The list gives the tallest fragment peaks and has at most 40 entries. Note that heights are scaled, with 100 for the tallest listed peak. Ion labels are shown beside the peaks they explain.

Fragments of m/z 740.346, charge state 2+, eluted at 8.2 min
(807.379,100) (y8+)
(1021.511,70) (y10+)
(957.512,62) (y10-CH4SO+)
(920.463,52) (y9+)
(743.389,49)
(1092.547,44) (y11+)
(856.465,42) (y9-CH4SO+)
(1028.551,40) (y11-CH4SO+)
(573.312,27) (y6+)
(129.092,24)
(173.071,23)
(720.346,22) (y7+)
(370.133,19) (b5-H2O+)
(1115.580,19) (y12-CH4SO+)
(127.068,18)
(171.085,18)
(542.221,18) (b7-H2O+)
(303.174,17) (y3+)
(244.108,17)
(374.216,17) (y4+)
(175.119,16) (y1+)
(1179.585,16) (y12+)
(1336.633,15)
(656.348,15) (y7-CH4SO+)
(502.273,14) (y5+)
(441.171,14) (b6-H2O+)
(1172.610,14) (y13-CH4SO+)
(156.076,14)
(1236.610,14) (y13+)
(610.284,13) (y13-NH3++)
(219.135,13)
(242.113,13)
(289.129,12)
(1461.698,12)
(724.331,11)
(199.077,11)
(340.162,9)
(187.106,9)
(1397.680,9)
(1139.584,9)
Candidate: DGAGSATLSM[+15.9949]AQAGAR
Estimated probability: 99%
Modified residues: oxidation on M10 | Calculated monoisotopic mass: 1478.6784 Da | Intensity explained: 70% | Bonds covered: 12 of 15 | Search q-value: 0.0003 | Precursor neutral mass: 1478.677 Da | Order not fixed by the main ion series: D1-A3, G14-A15

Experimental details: Proteins were cut into peptides with trypsin.